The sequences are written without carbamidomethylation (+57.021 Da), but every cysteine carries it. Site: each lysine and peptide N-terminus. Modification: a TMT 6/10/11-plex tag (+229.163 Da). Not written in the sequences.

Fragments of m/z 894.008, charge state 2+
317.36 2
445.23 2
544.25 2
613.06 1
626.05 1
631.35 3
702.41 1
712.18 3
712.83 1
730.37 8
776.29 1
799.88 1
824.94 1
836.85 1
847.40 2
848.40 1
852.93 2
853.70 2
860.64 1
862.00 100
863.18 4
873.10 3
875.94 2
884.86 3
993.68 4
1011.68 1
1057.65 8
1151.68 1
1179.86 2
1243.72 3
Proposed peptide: SQVSVPLAGM[Oxidation]VQAVR (confident, 99%)
Elemental formula: C74[13C]4H136N21[15N]O23S
Calculated monoisotopic mass: 1785.9974 Da
Bonds covered: 3 of 14
Observed mass: 1786.001 Da
Stretches of unproven order: S1-V3, P6-R15
Annotated peaks: 1057.65 = y10 | 1243.72 = y12 | 631.35 = b4 | 730.37 = b5 | 993.68 = b8-H2O | 884.86 = prec-H2O++

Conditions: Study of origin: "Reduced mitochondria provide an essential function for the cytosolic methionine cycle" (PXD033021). The sample derives from Paratrimastix pyriformis. The proteins underwent trypsin digestion. The mass spectrometer used was Orbitrap Fusion, with CID as the fragmentation method. The fragment scans are low resolution (about ±0.5 m/z).